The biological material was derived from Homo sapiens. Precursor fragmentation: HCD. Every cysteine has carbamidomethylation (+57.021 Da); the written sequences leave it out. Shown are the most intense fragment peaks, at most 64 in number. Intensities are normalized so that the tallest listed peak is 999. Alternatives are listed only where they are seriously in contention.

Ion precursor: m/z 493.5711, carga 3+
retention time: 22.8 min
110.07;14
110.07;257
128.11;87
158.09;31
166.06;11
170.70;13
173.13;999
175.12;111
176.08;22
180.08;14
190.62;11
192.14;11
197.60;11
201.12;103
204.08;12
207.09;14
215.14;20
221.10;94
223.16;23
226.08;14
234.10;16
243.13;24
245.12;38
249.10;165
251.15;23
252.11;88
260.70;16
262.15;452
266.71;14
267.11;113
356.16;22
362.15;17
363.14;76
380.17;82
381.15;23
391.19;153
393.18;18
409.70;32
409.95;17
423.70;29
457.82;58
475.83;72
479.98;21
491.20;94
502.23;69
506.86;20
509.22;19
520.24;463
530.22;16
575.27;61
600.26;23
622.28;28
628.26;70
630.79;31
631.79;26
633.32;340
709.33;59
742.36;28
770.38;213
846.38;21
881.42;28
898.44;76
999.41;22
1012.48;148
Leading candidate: SIEHNQHIEESR, confident
Molecular formula: C60H95N21O23
Monoisotopic mass: 1477.6910 Da
Error: +0.3 ppm
Matched intensity: 82%
Backbone bonds with an ion: 10 of 11
Neutral mass: 1477.691 Da
Assignments:
173.13 a2
520.24 y4
262.15 y2
633.32 y5
110.07 H immonium
770.38 y6
249.10 int EH-H2O
391.19 y3
1012.48 y8
267.11 int EH
175.12 y1
201.12 b2
252.11 y4-NH3²⁺
380.17 int HNQ
898.44 y7
363.14 int EHN-H2O
502.23 y4-H2O
575.27 y9²⁺
709.33 b6
245.12 y2-NH3
630.79 y10-H2O²⁺
158.09 y1-NH3
423.70 b7²⁺
881.42 y7-NH3
243.13 int IE
381.15 int EHN
251.15 int HI
223.16 int HI-CO
846.38 b7
215.14 int IE-CO